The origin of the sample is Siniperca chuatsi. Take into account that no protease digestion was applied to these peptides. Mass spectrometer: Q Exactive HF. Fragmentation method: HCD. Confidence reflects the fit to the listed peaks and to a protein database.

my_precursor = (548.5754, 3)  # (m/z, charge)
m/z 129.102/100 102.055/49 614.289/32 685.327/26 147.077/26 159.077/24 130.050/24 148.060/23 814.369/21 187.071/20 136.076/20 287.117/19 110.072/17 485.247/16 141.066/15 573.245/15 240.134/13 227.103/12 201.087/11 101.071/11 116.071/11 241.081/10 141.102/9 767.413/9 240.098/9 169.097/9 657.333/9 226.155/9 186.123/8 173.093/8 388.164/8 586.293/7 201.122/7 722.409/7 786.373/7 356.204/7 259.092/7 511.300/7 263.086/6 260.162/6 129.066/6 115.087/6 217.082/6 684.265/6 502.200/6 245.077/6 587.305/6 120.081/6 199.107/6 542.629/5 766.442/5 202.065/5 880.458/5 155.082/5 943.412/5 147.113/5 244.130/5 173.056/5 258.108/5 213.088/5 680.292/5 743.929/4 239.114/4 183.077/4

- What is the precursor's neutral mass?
  Computed: 1642.704 Da. Method: (m/z − 1.00728) × 3.

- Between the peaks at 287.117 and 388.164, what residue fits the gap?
  The spacing comes out at 101.047. That corresponds to threonine (T), residue mass 101.048.

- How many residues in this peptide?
  Its length is 14 residues.

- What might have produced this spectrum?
    RQAEEAEEQANTHM	99%

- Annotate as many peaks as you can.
  Imm-E 102.055 | b5 614.289 | b6 685.327 | b7 814.369 | y2 287.117 | Imm-H 110.072 | b4 485.247 | y5 573.245 | Imm-Q 101.071 | a6 657.333 | y3 388.164 | a5 586.293 | a7 786.373 | b3 356.204 | b8 943.412